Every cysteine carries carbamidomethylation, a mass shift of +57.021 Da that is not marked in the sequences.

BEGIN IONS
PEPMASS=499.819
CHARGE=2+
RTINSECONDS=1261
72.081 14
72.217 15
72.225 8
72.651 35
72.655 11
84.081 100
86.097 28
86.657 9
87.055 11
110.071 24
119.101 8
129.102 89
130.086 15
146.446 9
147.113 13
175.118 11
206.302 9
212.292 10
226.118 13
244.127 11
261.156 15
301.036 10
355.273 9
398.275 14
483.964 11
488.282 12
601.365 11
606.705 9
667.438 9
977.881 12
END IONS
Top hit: KGLVIGVANK
P(correct): 0.99
PTMs: none
Molecular formula: C45H83N13O12
Calculated monoisotopic mass: 997.6284 Da
Bond coverage: 4 of 9
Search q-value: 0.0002
From protein: Enoyl-[acyl-carrier-protein] reductase [NADH] (fabI, A0A0K2G6S1)
Organism: Nitrospira moscoviensis
Residues whose order the peaks leave open: K1-V4, G6-A8
Peak labels:
m/z 72.08: immonium V
m/z 84.08: immonium K-NH3
m/z 86.10: immonium L/I
m/z 87.06: immonium N
m/z 129.10: y1-H2O
m/z 130.09: y1-NH3
m/z 147.11: y1
m/z 244.13: y2-NH3
m/z 261.16: y2
m/z 398.28: b4
m/z 488.28: y5
m/z 601.37: y6

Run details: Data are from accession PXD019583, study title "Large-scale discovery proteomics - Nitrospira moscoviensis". Sample from Nitrospira moscoviensis. Sample conditions: run type: fraction series; strain: M-1; genome: NZ_CP011801.1; material: cells; medium: NOB mineral salts medium with nitrite; setting: membrane bioreactor, steady state; extract: soluble protein fraction, high pH reversed-phase fractionated; fraction: high pH fraction 5. The digesting enzyme was trypsin. Mass spectrometer used: Q Exactive.